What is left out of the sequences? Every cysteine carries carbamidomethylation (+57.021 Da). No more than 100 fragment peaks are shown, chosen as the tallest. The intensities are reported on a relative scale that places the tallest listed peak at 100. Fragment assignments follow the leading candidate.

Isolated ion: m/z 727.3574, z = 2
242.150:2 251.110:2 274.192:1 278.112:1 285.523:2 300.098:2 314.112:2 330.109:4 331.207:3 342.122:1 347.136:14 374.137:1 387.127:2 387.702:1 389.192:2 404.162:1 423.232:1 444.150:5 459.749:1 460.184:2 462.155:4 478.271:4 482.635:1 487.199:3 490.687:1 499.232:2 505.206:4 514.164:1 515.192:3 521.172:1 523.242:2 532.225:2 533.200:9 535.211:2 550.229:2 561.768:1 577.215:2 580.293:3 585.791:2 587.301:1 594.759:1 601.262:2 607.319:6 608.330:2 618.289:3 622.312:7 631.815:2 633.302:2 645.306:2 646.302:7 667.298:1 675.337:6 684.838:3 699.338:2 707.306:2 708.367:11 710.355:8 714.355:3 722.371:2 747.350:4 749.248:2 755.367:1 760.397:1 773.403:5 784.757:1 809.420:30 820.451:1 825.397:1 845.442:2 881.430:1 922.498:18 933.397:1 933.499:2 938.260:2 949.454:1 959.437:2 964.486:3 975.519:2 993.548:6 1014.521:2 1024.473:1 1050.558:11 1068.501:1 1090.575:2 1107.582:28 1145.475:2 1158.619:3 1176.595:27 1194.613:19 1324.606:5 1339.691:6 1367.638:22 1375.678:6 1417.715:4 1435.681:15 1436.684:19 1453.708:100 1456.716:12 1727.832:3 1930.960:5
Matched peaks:
m/z 242.15: internal GAI
m/z 274.19: y2
m/z 278.11: b2
m/z 330.11: b3-NH3
m/z 331.21: y3
m/z 347.14: b3
m/z 387.13: b4-NH3
m/z 404.16: b4
m/z 444.15: b5-NH3
m/z 478.27: y4
m/z 515.19: b6-NH3
m/z 532.23: b6
m/z 580.29: y12-NH3^2
m/z 607.32: y5
m/z 645.31: b7
m/z 708.37: y6
m/z 809.42: y7
m/z 922.50: y8
m/z 975.52: y9-H2O
m/z 993.55: y9
m/z 1050.56: y10
m/z 1107.58: y11
m/z 1176.60: y12
m/z 1453.71: p
ID: NYS[Dehydrated]GGAITTEFGVR
Reliability: 85%
PTMs: dehydration on S3 | Elemental formula: C64H96N18O21 | Mass error: +0.3 ppm | Matched intensity: 51% | Backbone bonds with an ion: 11 of 13 | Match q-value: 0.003 | Protein: Susd and RagB outer membrane lipoprotein (SAMN05444388_10227, A0A1M5IBB6) | Organism: Flavobacterium johnsoniae

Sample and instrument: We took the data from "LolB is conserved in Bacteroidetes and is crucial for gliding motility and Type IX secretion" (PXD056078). The sample comes from Flavobacterium johnsoniae. The proteins had been digested by trypsin. Spectra from timsTOF Pro.